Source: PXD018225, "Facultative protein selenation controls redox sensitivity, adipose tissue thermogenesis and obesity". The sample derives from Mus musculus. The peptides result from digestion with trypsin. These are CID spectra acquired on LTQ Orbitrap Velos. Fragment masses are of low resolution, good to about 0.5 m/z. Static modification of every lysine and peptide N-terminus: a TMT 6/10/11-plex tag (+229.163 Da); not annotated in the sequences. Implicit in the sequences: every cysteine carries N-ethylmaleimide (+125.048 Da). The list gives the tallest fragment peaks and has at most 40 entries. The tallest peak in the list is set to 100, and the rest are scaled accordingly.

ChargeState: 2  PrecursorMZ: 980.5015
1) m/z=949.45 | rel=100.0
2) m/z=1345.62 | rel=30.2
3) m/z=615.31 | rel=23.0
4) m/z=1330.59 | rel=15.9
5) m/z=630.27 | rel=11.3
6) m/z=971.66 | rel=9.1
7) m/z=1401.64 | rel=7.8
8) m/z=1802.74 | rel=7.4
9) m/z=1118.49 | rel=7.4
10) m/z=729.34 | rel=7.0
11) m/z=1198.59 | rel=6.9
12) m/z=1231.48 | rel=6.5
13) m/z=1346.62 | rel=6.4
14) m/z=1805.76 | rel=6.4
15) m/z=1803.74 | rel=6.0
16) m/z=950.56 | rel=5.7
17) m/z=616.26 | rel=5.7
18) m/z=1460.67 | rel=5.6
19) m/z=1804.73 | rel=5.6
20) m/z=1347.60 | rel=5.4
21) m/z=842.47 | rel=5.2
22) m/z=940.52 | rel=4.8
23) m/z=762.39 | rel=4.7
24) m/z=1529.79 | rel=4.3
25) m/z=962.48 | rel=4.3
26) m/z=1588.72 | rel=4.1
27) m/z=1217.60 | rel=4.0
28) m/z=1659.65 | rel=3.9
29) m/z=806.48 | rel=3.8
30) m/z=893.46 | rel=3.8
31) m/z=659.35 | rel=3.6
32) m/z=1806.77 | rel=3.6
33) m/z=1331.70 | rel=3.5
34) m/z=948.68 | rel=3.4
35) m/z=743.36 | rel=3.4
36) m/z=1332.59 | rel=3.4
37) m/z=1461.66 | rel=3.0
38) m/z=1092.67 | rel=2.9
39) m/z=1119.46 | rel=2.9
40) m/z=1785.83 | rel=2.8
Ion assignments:
630.27	y5
729.34	y6
842.47	y7
1198.59	y9
1345.62	y10
1460.67	y11
1588.72	y12
1659.65	y13
615.31	b4
762.39	b5
1118.49	b7
1231.48	b8
1330.59	b9
1401.64	b10
1529.79	b11
1785.83	b13
962.48	a6
971.66	parent-H2O²⁺
616.26	b4 iso1
1119.46	b7 iso1
1331.70	b9 iso1
1346.62	y10 iso1
1461.66	y11 iso1
Possible identities: {"AAQDFCQLVAQQQR": "confident"}
PTMs: only the fixed ones
Formula: C81[13C]4H135N24[15N]O26S
Monoisotopic mass: 1958.9835 Da
Precursor mass error: +2.5 ppm
Explained intensity: 51%
Bonds covered: 11 of 13
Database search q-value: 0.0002
Source protein: Dehydrodolichyl diphosphate synthase complex subunit Nus1 (Nus1, Q99LJ8)
Position in protein: 207-220
Stretches of unproven order: C6-Q7